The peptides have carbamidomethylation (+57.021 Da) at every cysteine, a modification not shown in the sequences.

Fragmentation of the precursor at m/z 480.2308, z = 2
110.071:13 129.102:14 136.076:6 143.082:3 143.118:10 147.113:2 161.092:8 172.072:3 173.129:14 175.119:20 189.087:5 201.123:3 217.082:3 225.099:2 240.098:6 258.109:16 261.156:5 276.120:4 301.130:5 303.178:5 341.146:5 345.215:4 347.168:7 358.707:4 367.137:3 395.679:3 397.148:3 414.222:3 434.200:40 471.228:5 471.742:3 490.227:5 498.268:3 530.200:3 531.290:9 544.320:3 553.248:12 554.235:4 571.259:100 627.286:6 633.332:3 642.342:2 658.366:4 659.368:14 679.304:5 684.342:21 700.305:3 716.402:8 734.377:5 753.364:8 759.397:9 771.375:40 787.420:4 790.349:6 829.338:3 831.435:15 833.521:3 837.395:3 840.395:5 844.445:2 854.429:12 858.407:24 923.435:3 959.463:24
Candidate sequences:
* TSSIHSGDR 99%
Mods: none
Molecular formula: C37H62N14O16
Calculated monoisotopic mass: 958.4468 Da
Precursor error: +0.2 ppm
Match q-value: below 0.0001
Ion assignments:
110.071 13 H immonium
129.102 14 unknown
136.076 6 unknown
143.082 3 unknown
143.118 10 unknown
147.113 2 unknown
161.092 8 a2
172.072 3 unknown
173.129 14 internal SI-CO
175.119 20 y1
189.087 5 b2
201.123 3 internal SI
217.082 3 unknown
225.099 2 internal HS
240.098 6 unknown
258.109 16 b3-H2O
261.156 5 unknown
276.120 4 b3
301.130 5 unknown
303.178 5 unknown
341.146 5 unknown
345.215 4 unknown
347.168 7 y3
358.707 4 unknown
367.137 3 unknown
395.679 3 unknown
397.148 3 internal HSGD
414.222 3 unknown
434.200 40 y4
471.228 5 prec-H2O^2
471.742 3 unknown
490.227 5 unknown
498.268 3 unknown
530.200 3 unknown
531.290 9 unknown
544.320 3 unknown
553.248 12 y5-H2O
554.235 4 y5-NH3
571.259 100 y5
627.286 6 unknown
633.332 3 unknown
642.342 2 unknown
658.366 4 unknown
659.368 14 unknown
679.304 5 unknown
684.342 21 y6
700.305 3 unknown
716.402 8 unknown
734.377 5 unknown
753.364 8 y7-H2O
759.397 9 unknown
771.375 40 y7
787.420 4 unknown
790.349 6 unknown
829.338 3 unknown
831.435 15 unknown
833.521 3 unknown
837.395 3 unknown
840.395 5 y8-H2O
844.445 2 unknown
854.429 12 unknown
858.407 24 y8
923.435 3 unknown
959.463 24 unknown

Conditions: Recorded for this sample: organism: Cuerna striata; material: spermatostyles (pooled from several males); extract: SDS-PAGE gel slice, in-gel tryptic digest; fraction: gel slice 3. For digestion, trypsin was used. MS instrument: Orbitrap Fusion Lumos.